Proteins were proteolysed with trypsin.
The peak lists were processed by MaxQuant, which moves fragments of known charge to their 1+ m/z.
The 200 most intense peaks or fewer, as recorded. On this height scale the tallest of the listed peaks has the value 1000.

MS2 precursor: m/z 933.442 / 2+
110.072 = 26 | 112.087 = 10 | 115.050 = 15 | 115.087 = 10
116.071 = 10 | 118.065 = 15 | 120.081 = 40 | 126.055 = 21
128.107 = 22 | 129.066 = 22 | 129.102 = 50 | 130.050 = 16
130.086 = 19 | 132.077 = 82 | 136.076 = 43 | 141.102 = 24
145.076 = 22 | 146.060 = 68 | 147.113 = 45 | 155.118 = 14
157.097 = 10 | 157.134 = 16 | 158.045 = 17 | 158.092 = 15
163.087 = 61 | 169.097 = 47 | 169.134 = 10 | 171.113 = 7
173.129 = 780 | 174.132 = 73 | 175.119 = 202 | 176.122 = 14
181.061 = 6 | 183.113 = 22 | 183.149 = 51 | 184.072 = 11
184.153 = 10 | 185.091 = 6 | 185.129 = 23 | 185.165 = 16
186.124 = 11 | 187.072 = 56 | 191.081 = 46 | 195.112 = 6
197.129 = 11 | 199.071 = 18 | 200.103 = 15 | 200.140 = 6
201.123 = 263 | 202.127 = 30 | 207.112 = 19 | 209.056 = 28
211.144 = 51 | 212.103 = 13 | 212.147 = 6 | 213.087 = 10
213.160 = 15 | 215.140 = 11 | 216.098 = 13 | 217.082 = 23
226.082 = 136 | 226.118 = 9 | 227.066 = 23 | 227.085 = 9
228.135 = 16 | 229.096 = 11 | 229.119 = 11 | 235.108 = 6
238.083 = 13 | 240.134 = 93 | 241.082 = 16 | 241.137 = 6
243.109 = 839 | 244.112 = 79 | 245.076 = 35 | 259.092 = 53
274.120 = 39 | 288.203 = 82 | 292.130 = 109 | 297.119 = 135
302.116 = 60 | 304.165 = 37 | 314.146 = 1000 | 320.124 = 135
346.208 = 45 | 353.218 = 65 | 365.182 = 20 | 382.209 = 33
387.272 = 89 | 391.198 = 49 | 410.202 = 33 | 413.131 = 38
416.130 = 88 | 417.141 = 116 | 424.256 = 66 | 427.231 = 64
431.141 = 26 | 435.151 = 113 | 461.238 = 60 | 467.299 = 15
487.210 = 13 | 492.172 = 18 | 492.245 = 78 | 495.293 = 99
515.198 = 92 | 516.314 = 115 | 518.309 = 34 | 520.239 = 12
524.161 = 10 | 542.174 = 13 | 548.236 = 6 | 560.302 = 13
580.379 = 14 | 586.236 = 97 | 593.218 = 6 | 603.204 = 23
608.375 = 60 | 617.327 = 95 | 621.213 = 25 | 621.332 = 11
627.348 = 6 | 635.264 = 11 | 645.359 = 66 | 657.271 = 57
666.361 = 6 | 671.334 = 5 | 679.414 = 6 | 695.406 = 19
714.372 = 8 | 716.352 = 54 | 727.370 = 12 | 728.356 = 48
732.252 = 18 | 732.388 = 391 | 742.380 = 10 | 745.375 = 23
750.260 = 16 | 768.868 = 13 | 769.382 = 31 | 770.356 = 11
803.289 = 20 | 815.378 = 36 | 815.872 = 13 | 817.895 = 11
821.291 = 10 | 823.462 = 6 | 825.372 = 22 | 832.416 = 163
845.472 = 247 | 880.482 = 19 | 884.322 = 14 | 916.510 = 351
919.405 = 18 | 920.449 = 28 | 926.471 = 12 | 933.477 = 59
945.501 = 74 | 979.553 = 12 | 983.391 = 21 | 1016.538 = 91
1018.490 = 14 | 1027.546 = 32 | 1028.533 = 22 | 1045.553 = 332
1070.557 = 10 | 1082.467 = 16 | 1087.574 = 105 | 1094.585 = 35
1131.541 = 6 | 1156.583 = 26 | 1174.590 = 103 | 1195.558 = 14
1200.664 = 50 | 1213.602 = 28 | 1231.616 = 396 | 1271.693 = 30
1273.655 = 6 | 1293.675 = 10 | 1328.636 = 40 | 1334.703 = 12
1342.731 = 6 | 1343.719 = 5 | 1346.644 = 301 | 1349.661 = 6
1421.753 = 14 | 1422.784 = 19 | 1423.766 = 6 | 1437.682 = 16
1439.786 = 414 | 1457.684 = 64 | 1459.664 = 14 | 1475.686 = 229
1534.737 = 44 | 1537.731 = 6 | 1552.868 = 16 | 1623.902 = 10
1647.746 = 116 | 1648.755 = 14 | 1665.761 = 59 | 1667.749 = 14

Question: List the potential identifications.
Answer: {"SIW(+3.99)EDGEEALSEEVLR": 0.90}

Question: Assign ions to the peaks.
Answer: 173.129 a2, 1231.616 y11, 732.388 y6, 916.510 y8, 1045.553 y9, 1346.644 y12, 201.123 b2, 845.472 y7, 1475.686 y13, 175.119 y1, 320.124 internal W(+3.99)E, 417.141 internal W(+3.99)ED-H2O, 1647.746 y14-H2O, 516.314 y4, 435.151 internal W(+3.99)ED, 292.130 internal W(+3.99)E-CO, 1174.590 y10, 387.272 y3, 288.203 y2, 492.245 a4, 174.132 a2 13C, 645.359 y5, 1457.684 y13-H2O, 1665.761 y14, 187.072 internal GE, 259.092 internal EE, 391.198 b3, 1328.636 y12-H2O, 304.165 internal IW(+3.99), 245.076 internal ED, 1027.546 y9-H2O, 202.127 b2 13C, 1213.602 y11-H2O, 1156.583 y10-H2O, 431.141 internal EDGE, 227.066 internal ED-H2O, 217.082 internal SE, 185.129 internal AL, 183.113 b2-H2O, 1028.533 y9-NH3, 492.172 internal W(+3.99)EDG, 199.071 internal SE-H2O, 185.165 internal VL-CO, 241.082 internal EE-H2O, 157.134 internal AL-CO, 213.160 internal VL, 158.092 y1-NH3, 1648.755 y14-H2O 13C, 176.122 y1 13C, 520.239 b4, 229.119 internal EV, 635.264 b5, 112.087 imm R-NH3, 714.372 y6-H2O, 627.348 y5-H2O, 548.236 internal IW(+3.99)ED